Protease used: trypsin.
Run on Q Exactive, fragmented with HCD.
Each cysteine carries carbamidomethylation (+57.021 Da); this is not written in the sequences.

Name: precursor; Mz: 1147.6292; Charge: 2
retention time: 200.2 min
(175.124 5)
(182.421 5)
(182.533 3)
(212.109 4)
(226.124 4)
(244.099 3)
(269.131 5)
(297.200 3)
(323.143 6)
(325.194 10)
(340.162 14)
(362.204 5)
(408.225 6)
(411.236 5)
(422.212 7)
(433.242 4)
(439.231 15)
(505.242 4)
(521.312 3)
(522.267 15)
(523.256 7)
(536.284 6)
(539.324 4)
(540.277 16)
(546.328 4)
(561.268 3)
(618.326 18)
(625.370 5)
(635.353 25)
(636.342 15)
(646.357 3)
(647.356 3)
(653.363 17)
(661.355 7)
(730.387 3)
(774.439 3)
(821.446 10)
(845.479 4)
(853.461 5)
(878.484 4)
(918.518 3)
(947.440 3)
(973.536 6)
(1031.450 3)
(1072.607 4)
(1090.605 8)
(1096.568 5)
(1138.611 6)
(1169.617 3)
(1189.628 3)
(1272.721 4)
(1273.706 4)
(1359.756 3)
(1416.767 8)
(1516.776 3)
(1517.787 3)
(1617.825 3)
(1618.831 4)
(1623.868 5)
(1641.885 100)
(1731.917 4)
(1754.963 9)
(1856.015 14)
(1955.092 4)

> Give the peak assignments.
340.162 (b4); 362.204 (y4); 411.236 (a5); 433.242 (y5); 439.231 (b5); 522.267 (b6-H2O); 523.256 (b6-NH3); 539.324 (internal PGAVTL); 540.277 (b6); 546.328 (y6); 625.370 (a7); 635.353 (b7-H2O); 636.342 (b7-NH3); 653.363 (b7); 661.355 (y7); 774.439 (y8); 821.446 (y17++); 845.479 (y9); 878.484 (b9); 973.536 (y10); 1072.607 (y11); 1090.605 (y23++); 1138.611 (p-H2O++); 1272.721 (y13); 1359.756 (y14); 1416.767 (y15); 1623.868 (y17-H2O); 1641.885 (y17); 1731.917 (b18-NH3); 1754.963 (y18); 1856.015 (y19); 1955.092 (y20)

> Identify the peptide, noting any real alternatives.
1) NPGAVTLPQGSSLVQAIDLAGGTK (0.90)

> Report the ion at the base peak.
The peak at m/z 1641.885 is y17: the last 17 residues (PQGSSLVQAIDLAGGTK), charge 1+.

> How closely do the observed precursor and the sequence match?
m/z (calc) = 1147.6212; error = +7.0 ppm.

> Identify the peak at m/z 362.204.
That's y4 at m/z 362.204, in other words the last 4 residues (GGTK), charge 1+.